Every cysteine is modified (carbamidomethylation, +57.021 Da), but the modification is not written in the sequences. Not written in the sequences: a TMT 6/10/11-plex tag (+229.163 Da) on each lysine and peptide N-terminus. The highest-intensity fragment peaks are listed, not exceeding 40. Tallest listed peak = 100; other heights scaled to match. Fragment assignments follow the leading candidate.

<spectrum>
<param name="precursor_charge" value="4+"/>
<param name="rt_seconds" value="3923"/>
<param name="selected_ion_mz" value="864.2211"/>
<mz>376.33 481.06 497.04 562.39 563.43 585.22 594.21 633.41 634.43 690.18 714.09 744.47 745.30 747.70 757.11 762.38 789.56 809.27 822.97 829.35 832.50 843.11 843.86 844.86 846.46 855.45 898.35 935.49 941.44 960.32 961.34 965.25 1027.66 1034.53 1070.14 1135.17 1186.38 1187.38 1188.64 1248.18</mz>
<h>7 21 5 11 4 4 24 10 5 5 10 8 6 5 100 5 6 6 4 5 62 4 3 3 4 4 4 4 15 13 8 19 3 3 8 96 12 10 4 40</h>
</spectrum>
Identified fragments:
* 376.33 = y1 +K
* 562.39 = y2 +W
* 633.41 = y3 +A
* 762.38 = y4 +E
* 960.32 = y6 +PT
* 481.06 = y6 2+
* 1186.38 = y8 +PE
* 594.21 = y8 2+
* 1034.53 = b12 2+
* 1070.14 = b13 2+ +A
* 714.09 = b13 3+
* 757.11 = b14 3+ +E
* 832.50 = b16 3+ +PE
* 941.44 = b19 3+ +PTE
* 965.25 = b20 3+ +A
* 846.46 = y5-NH3
* 563.43 = y2 13C
* 634.43 = y3 13C
* 961.34 = y6 13C
* 1187.38 = y8 13C
Best candidate: AEVKKEDEPPEQAEPEPTEAWK
Est. probability: 99%
Modified residues: only the fixed ones
Elemental formula: C143[13C]16H249N31[15N]4O49
Calculated mass: 3452.8487 Da
Precursor mass error: +1.9 ppm
Matched intensity: 61%
Cleavages seen: 8 of 21
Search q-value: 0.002
From protein: Protein 4.1 (EPB41, P11171)
Location: 594-615
Species: Homo sapiens

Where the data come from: Source species: Homo sapiens. Recorded for this sample: run type: fraction series; material: hiPSC-derived pancreatic endocrine cells and adult pancreatic islets (mixed in TMT pool); extract: basic pH reversed-phase peptide fraction. For digestion, trypsin was used. Instrument: Orbitrap Fusion (fragmentation by CID). Fragment tolerance: 0.5 m/z.